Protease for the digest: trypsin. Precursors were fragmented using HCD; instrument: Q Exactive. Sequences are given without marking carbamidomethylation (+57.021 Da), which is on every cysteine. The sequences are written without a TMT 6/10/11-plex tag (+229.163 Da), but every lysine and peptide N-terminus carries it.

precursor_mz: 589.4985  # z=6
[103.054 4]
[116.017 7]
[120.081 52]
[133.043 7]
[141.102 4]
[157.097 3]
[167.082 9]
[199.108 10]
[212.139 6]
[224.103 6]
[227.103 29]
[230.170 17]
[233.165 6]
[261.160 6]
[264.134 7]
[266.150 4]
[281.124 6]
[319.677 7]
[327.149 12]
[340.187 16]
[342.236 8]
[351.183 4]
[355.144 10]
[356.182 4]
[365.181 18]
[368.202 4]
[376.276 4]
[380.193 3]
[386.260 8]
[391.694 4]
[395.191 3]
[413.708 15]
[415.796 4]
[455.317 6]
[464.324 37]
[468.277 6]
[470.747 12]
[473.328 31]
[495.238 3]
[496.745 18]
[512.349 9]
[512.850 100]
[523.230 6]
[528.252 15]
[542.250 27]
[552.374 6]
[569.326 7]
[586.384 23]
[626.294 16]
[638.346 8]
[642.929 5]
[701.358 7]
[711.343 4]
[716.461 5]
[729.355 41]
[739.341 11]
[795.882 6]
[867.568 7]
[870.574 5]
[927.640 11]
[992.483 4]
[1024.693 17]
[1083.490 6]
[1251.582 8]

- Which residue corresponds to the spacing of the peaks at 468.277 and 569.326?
  Gap of 101.049 observed, consistent with residue mass 101.048 for threonine (T).

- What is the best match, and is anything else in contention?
  THTCPPCPAPELLGGPSVFLFPPKPK
Chance of being right: 99%

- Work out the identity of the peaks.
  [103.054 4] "unknown"
[116.017 7] "unknown"
[120.081 52] "F immonium"
[133.043 7] "C(cam) immonium"
[141.102 4] "unknown"
[157.097 3] "unknown"
[167.082 9] "unknown"
[199.108 10] "internal-PE-CO"
[212.139 6] "unknown"
[224.103 6] "unknown"
[227.103 29] "internal-PE"
[230.170 17] "whole tag"
[233.165 6] "internal-FL-CO"
[261.160 6] "internal-FL"
[264.134 7] "unknown"
[266.150 4] "internal-PAP"
[281.124 6] "unknown"
[319.677 7] "unknown"
[327.149 12] "unknown"
[340.187 16] "internal-PEL"
[342.236 8] "y5^3+"
[351.183 4] "unknown"
[355.144 10] "internal-CPP"
[356.182 4] "unknown"
[365.181 18] "b4^2+"
[368.202 4] "unknown"
[376.276 4] "y1"
[380.193 3] "unknown"
[386.260 8] "unknown"
[391.694 4] "unknown"
[395.191 3] "internal-PAPE"
[413.708 15] "b5^2+"
[415.796 4] "y3^2+"
[455.317 6] "y2-H2O"
[464.324 37] "y4^2+"
[468.277 6] "b2"
[470.747 12] "unknown"
[473.328 31] "y2"
[495.238 3] "unknown"
[496.745 18] "unknown"
[512.349 9] "unknown"
[512.850 100] "y5^2+"
[523.230 6] "internal-PPCPA"
[528.252 15] "unknown"
[542.250 27] "b7^2+"
[552.374 6] "internal-PPK"
[569.326 7] "b3"
[586.384 23] "y6^2+"
[626.294 16] "b9^2+"
[638.346 8] "unknown"
[642.929 5] "y7^2+"
[701.358 7] "a4"
[711.343 4] "b4-H2O"
[716.461 5] "y8^2+"
[729.355 41] "b4"
[739.341 11] "b11^2+"
[795.882 6] "b12^2+"
[867.568 7] "unknown"
[870.574 5] "unknown"
[927.640 11] "y4"
[992.483 4] "b17-H2O^2+"
[1024.693 17] "y5"
[1083.490 6] "b7"
[1251.582 8] "b9"

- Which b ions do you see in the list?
  b2, b3, b4, b5, b7, b9, b11 and b12.

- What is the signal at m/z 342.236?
  The annotation at m/z 342.236 is y5^3+, which stands for the last 5 residues (PPKPK), charge 3+.